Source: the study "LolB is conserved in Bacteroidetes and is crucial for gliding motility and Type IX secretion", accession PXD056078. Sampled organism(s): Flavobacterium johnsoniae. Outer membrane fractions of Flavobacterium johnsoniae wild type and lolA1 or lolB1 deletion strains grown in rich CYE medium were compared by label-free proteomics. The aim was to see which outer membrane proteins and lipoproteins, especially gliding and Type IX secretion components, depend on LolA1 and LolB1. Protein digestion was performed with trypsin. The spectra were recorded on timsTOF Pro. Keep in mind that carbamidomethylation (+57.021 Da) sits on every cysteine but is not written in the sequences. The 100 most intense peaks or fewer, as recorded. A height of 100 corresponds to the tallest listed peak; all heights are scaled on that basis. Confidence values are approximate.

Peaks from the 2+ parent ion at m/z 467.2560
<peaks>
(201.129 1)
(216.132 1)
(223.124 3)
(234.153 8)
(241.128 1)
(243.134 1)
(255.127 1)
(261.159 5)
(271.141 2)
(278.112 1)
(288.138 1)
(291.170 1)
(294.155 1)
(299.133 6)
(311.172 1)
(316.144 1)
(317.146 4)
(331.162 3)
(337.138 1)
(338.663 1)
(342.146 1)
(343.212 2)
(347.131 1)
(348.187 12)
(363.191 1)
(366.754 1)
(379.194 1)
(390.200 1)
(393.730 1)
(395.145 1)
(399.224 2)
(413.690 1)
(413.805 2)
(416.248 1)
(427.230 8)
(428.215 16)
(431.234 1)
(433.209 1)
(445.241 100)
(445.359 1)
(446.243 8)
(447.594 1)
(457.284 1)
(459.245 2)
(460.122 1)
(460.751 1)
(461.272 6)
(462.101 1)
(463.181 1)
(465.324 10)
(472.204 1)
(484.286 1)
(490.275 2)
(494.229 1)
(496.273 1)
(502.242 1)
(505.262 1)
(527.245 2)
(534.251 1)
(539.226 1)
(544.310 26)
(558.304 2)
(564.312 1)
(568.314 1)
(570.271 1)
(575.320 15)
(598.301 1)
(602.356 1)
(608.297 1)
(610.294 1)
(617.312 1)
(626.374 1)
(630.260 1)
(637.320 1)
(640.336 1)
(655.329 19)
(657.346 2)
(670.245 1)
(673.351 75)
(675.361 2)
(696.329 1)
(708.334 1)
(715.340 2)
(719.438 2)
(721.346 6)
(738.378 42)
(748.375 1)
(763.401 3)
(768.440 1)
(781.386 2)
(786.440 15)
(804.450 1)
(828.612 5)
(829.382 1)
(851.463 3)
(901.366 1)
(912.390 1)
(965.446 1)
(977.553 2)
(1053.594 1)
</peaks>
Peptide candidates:
#1 FIEVPNSK (prob. 99%)
Mods: none
Molecular formula: C43H68N10O13
Explained intensity: 58%
Bonds covered: 5 of 7
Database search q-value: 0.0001
Measured neutral mass: 932.497 Da
Assignments:
216.132  y2-H2O
223.124  y4²⁺
243.134  IE internal
261.159  b2
299.133  PNS internal
311.172  VPN internal
331.162  y3-NH3
348.187  y3
390.200  b3
427.230  y4-H2O
428.215  y4-NH3
445.241  y4
446.243  y4 iso1
544.310  y5
568.314  b5-H2O
673.351  y6
786.440  y7